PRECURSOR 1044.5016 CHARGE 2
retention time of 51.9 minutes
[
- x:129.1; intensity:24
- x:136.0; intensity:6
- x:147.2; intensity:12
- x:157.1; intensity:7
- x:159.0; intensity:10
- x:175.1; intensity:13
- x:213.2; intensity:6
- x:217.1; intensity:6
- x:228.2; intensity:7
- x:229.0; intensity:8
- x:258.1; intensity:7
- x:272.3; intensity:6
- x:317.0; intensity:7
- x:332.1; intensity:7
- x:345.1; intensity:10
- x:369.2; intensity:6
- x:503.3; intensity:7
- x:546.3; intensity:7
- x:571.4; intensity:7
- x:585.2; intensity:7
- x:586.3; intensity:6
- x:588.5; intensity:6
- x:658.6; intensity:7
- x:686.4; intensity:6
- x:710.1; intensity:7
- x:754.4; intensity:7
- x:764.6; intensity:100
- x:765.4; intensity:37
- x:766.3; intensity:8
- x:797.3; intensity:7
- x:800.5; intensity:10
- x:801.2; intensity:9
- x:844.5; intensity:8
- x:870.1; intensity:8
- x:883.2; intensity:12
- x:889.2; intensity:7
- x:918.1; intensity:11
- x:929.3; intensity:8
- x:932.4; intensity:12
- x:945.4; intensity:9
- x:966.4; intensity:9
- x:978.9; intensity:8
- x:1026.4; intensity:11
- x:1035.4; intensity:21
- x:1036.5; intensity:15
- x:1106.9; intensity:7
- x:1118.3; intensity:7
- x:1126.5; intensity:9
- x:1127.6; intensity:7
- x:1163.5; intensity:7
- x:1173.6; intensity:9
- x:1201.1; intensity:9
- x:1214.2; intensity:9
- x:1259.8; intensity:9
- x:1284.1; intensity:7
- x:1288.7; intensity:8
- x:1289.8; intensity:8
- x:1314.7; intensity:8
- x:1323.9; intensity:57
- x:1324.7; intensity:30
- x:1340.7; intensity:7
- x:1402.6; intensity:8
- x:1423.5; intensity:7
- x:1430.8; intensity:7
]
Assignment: KSEPMLNDTESYFNTAIK
Reliability: probable
Modified residues: none | Error: +0.3 ppm | Intensity explained: 18% | Bond coverage: 6 of 17 | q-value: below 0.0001 | Residues the ladder does not order: K1-E3, P4-L6, T9-F13, N14-I17
Fragment matches:
[
- x:129.1; intensity:24; label:y1-H2O
- x:136.0; intensity:6; label:immonium Y
- x:147.2; intensity:12; label:y1
- x:157.1; intensity:7; label:?
- x:159.0; intensity:10; label:?
- x:175.1; intensity:13; label:?
- x:213.2; intensity:6; label:?
- x:217.1; intensity:6; label:?
- x:228.2; intensity:7; label:?
- x:229.0; intensity:8; label:?
- x:258.1; intensity:7; label:?
- x:272.3; intensity:6; label:?
- x:317.0; intensity:7; label:a3
- x:332.1; intensity:7; label:?
- x:345.1; intensity:10; label:b3
- x:369.2; intensity:6; label:?
- x:503.3; intensity:7; label:?
- x:546.3; intensity:7; label:y5
- x:571.4; intensity:7; label:?
- x:585.2; intensity:7; label:?
- x:586.3; intensity:6; label:?
- x:588.5; intensity:6; label:?
- x:658.6; intensity:7; label:?
- x:686.4; intensity:6; label:b6
- x:710.1; intensity:7; label:?
- x:754.4; intensity:7; label:?
- x:764.6; intensity:100; label:?
- x:765.4; intensity:37; label:?
- x:766.3; intensity:8; label:?
- x:797.3; intensity:7; label:?
- x:800.5; intensity:10; label:b7
- x:801.2; intensity:9; label:?
- x:844.5; intensity:8; label:?
- x:870.1; intensity:8; label:?
- x:883.2; intensity:12; label:?
- x:889.2; intensity:7; label:?
- x:918.1; intensity:11; label:?
- x:929.3; intensity:8; label:?
- x:932.4; intensity:12; label:?
- x:945.4; intensity:9; label:?
- x:966.4; intensity:9; label:?
- x:978.9; intensity:8; label:?
- x:1026.4; intensity:11; label:?
- x:1035.4; intensity:21; label:parent-H2O^2
- x:1036.5; intensity:15; label:?
- x:1106.9; intensity:7; label:?
- x:1118.3; intensity:7; label:?
- x:1126.5; intensity:9; label:?
- x:1127.6; intensity:7; label:?
- x:1163.5; intensity:7; label:?
- x:1173.6; intensity:9; label:y10
- x:1201.1; intensity:9; label:?
- x:1214.2; intensity:9; label:?
- x:1259.8; intensity:9; label:?
- x:1284.1; intensity:7; label:?
- x:1288.7; intensity:8; label:y11
- x:1289.8; intensity:8; label:y11 13C
- x:1314.7; intensity:8; label:?
- x:1323.9; intensity:57; label:?
- x:1324.7; intensity:30; label:?
- x:1340.7; intensity:7; label:?
- x:1402.6; intensity:8; label:y12
- x:1423.5; intensity:7; label:?
- x:1430.8; intensity:7; label:?
]

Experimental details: Peptides were produced with trypsin as the protease. Acquisition details: instrument Orbitrap Fusion, fragmentation HCD. Fragments were measured at unit resolution, so match them within 0.5 m/z.